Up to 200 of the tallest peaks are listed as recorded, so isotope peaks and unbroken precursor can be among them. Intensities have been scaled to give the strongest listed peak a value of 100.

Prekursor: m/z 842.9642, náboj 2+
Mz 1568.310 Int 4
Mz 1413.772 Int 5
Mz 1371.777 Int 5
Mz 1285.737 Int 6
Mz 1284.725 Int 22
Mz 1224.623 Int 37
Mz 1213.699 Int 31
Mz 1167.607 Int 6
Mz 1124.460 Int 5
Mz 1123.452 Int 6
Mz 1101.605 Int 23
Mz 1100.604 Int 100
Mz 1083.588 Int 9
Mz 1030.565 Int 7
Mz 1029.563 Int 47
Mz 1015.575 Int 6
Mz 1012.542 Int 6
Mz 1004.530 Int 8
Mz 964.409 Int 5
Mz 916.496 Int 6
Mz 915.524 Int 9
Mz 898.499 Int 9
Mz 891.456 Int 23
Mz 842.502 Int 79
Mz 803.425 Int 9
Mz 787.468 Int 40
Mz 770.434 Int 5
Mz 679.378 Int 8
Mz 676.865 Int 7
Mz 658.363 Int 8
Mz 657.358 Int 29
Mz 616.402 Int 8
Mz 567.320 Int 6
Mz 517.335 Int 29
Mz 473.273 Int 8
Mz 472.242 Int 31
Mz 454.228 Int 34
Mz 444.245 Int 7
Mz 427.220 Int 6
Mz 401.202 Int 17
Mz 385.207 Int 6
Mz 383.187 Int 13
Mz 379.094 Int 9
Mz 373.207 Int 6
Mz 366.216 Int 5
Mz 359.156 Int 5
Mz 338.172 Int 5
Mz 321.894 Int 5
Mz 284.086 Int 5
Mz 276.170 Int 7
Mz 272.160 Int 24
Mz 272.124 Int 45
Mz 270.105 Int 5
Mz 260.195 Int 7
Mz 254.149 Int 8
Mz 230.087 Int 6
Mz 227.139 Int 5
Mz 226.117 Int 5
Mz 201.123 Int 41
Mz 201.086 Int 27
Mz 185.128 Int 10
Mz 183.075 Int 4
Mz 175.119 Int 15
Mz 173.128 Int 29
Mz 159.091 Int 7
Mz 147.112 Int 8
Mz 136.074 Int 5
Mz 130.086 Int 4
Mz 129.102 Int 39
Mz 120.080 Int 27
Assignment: SLAEAIANQGNVGSLLK (99%)
Elemental formula: C72H125N21O25 | Error: -1.0 ppm | Share of listed intensity explained: 66% | Protein: P21-carboxy-terminal region-binding protein (TGGT1_228490, S7UXF2) | Species: Toxoplasma gondii | Residues the ladder does not order: S1-L2, G10-N11, G13-L15
Peak identities:
129.102	y1-H2O+
130.086	y1-NH3+
147.112	y1+
173.128	a2+
183.075	int. AE-H2O
185.128	int. LA
201.086	int. AE
201.123	b2+
254.149	b3-H2O+
260.195	y2+
272.124	int. AEA
272.160	b3+
373.207	a4+
383.187	b4-H2O+
385.207	int. LAEA
401.202	b4+
444.245	a5+
454.228	b5-H2O+
472.242	b5+
517.335	y5+
567.320	b6-H2O+
616.402	y6+
770.434	y8-NH3+
787.468	y8+
898.499	y9-NH3+
915.524	y9+
1012.542	y10-NH3+
1029.563	y10+
1030.565	y10+ M+1
1083.588	y11-NH3+
1100.604	y11+
1101.605	y11+ M+1
1213.699	y12+
1284.725	y13+
1285.737	y13+ M+1
1413.772	y14+
Looks chimeric with: DAFKGYLPDEVLYR/2 at m/z 843.43, with y1+ 175.119, y5+ 679.378, y7+ 891.456, y9+ 1167.607, y10+ 1224.623

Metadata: Species of origin: Toxoplasma gondii GT1. Toxoplasma gondii tachyzoites with the rhoptry kinase RON13 knocked down were compared with parental parasites. RON4 was immunoprecipitated and analysed by mass spectrometry to study the RON complex. The study aims to show how RON13 affects phosphorylation and invasion. Peptides were produced with trypsin as the protease. The instrument in this experiment was Q Exactive Plus.